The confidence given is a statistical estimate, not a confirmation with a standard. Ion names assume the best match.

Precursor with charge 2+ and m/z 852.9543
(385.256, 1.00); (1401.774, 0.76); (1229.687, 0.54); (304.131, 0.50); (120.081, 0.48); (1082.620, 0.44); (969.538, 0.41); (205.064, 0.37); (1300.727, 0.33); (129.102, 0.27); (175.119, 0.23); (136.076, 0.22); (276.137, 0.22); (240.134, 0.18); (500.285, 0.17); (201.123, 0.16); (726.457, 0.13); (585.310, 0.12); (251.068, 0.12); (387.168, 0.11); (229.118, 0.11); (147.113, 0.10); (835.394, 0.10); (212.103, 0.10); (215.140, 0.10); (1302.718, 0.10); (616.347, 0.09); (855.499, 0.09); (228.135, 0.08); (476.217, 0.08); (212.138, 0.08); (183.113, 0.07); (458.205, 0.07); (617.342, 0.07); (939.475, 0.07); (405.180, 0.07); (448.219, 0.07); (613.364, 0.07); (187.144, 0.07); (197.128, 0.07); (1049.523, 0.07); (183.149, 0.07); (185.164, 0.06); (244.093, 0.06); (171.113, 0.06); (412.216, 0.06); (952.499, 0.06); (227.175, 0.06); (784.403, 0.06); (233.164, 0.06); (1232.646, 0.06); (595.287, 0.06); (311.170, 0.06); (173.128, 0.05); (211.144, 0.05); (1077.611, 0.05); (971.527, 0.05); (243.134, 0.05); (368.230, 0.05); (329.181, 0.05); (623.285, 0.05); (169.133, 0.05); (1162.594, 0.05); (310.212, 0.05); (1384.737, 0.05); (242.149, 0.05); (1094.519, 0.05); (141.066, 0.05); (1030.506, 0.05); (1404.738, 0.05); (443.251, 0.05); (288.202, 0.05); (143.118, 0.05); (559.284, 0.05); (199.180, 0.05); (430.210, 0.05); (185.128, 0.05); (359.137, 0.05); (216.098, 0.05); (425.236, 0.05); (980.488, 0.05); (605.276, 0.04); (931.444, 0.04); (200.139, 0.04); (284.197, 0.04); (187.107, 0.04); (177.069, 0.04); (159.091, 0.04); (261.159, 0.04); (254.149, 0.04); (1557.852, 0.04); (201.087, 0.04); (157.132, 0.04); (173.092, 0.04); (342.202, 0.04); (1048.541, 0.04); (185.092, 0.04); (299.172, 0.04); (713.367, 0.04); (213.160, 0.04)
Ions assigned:
* 120.081 = imm(F)
* 141.066 = b2-64
* 173.092 = internal TA
* 173.128 = internal VT-28
* 175.119 = y1
* 177.069 = a2
* 183.113 = internal VT-18
* 183.149 = internal PI-28
* 199.180 = internal LL-28
* 200.139 = internal LN-28
* 201.123 = internal VT
* 205.064 = b2
* 211.144 = internal PI
* 215.140 = internal EL-28
* 216.098 = internal NE-28
* 227.175 = internal LL
* 228.135 = internal LN
* 229.118 = internal LD
* 233.164 = internal FL-28
* 240.134 = b3-64
* 243.134 = internal EL
* 244.093 = internal NE
* 261.159 = internal FL
* 276.137 = a3
* 288.202 = y2
* 304.131 = b3
* 329.181 = internal GVTA
* 342.202 = internal LLD
* 368.230 = y3-17
* 385.256 = y3
* 387.168 = b4-18
* 405.180 = b4
* 412.216 = b5-64
* 448.219 = a5
* 458.205 = b5-18
* 476.217 = b5
* 500.285 = y4
* 559.284 = b6-64
* 595.287 = a6
* 605.276 = b6-18
* 613.364 = y5
* 623.285 = b6
* 726.457 = y6
* 855.499 = y7
* 952.499 = y8-17
* 969.538 = y8
* 1082.620 = y9
* 1229.687 = y10
* 1300.727 = y11
* 1384.737 = y12-17
* 1401.774 = y12
* 1557.852 = y14
Proposed peptide: M(ox)GVTAFLNELLDPIR
Estimated confidence: 0.99
Calculated mass: 1703.8916 Da
Precursor error: +1.4 ppm
Matched intensity: 72%
Backbone bonds with an ion: 14 of 14
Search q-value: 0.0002
Measured neutral mass: 1703.894 Da
Order not shown by the fragments: none

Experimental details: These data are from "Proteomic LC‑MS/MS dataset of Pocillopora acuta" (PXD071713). The sample comes from Pocillopora acuta. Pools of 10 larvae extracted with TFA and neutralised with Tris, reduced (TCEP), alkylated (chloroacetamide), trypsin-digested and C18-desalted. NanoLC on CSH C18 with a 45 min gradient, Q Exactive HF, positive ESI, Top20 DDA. Sample details: material: whole larvae (pool of 10); time: planula larva. Digestion: trypsin. Setup: Q Exactive HF, HCD.